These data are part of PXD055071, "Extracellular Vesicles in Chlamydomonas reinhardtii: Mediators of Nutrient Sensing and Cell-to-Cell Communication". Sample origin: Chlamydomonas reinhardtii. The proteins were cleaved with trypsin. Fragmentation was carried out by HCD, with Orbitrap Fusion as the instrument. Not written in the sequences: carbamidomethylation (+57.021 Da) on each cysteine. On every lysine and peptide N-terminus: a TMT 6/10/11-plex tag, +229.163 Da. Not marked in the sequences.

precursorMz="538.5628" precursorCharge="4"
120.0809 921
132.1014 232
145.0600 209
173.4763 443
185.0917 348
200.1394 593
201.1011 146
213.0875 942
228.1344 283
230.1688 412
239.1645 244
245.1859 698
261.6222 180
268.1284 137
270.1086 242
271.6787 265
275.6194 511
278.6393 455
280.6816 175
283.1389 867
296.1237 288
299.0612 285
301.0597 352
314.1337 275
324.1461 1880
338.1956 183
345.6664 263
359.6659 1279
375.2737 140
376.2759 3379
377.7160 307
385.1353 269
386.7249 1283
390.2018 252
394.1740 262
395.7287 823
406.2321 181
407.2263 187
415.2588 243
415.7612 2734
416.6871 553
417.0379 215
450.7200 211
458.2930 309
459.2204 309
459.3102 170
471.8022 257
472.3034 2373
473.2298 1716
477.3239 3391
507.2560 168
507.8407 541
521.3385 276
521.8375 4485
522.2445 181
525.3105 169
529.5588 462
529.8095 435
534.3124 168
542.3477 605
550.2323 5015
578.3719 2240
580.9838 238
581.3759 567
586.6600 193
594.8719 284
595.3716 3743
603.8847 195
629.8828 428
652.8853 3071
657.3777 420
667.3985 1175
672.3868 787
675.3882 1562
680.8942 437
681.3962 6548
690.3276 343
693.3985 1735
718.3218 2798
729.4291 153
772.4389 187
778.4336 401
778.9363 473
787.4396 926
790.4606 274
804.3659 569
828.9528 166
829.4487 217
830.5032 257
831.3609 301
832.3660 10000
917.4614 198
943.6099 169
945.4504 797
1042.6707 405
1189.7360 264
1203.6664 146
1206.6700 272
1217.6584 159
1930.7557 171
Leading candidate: KQDIVFN(deam)GPDTTK 99%
Formula: C88[13C]12H162N19[15N]3O29 | Monoisotopic mass: 2150.2192 Da | Mass error: +1.4 ppm | Explained intensity: 52% | Backbone bonds with an ion: 10 of 12 | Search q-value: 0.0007 | Protein's organism: Chlamydomonas reinhardtii | Neutral mass: 2150.222 Da
Assigned peaks:
120.08  F immonium
185.09  internal PD-CO
213.09  internal PD
230.17  whole tag
239.16  y2²⁺
270.11  internal N(deam)GP
280.68  y3-H2O²⁺
296.12  internal PDT-H2O
314.13  internal PDT
338.20  y4-H2O²⁺
376.28  y1
385.14  internal N(deam)GPD
386.72  y5-H2O²⁺
395.73  y5²⁺
415.76  b3²⁺
459.31  y2-H2O
472.30  b4²⁺
477.32  y2
521.84  b5²⁺
578.37  y3
595.37  b6²⁺
652.89  b7²⁺
672.39  b8-H2O²⁺
675.39  y4-H2O
681.40  b8²⁺
693.40  y4
772.44  y5-H2O
778.43  b10-H2O²⁺
778.94  b10-H2O²⁺ isotope
787.44  b10²⁺
828.95  b11-H2O²⁺
829.45  b11-H2O²⁺ isotope
1042.67  b5
1189.74  b6